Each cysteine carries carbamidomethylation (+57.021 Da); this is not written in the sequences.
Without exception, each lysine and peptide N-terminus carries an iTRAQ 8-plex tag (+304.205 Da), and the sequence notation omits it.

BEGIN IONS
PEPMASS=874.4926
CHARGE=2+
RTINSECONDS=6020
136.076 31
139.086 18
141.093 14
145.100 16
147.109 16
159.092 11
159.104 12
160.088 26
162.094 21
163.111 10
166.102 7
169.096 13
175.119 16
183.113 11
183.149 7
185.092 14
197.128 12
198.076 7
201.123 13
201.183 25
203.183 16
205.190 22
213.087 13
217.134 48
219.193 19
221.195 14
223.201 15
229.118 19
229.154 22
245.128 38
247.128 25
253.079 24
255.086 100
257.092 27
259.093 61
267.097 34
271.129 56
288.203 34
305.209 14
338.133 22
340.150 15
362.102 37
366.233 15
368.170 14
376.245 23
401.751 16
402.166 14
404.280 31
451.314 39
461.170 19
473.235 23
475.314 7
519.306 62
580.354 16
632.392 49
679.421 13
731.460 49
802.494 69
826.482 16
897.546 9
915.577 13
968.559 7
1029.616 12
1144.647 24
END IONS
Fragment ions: [(229.12, "y2-H2O"), (247.13, "y2"), (305.21, "intact tag"), (404.28, "b1"), (473.24, "int DPFI"), (519.31, "b2"), (632.39, "b3"), (731.46, "b4"), (802.49, "b5"), (915.58, "b6"), (1029.62, "b7"), (1144.65, "b8")]
First choice: VDIVAINDPFIDL 99%
Mods: only the fixed ones
Molecular formula: C74[13C]7H130N17[15N]O24
Theoretical neutral mass: 1746.9711 Da
Bond coverage: 9 of 12
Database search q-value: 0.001
Protein's organism: Homo sapiens
Order not shown by the fragments: P9-I11, D12-L13

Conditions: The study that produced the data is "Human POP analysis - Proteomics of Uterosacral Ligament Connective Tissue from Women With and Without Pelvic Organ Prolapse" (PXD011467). Source organism: Homo sapiens. Sample conditions: material: uterosacral ligament connective tissue. Proteolysis: trypsin. Data acquired on Q Exactive.